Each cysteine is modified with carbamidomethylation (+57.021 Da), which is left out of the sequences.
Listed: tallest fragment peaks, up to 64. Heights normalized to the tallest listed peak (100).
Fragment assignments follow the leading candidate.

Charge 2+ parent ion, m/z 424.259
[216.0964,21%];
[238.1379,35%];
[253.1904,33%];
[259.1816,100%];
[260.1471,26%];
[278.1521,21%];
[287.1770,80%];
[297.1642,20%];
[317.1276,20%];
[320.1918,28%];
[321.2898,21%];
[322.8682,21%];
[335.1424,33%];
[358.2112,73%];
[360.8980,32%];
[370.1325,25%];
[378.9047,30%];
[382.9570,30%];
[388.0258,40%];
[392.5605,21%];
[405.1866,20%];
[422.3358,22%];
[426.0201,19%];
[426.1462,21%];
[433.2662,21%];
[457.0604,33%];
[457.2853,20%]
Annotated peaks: 278.15: y2 +MK, 287.18: b2 +(+26)-LF, 358.21: b3 +A, 457.29: b4 +V, 259.18: a2
Possible identities: {"(+26)-LFAVLMK": "very likely, 90%"}
Calculated mass: 846.5037 Da
Share of listed intensity explained: 34%
Bond coverage: 4 of 6
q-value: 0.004
Order taken from the database: L1-F2, M6-K7

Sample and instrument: The material is from Arabidopsis thaliana. Recorded for this sample: extract: IgG bead affinity purification, in-gel tryptic digest. Enzyme: trypsin. The spectra were recorded on maXis.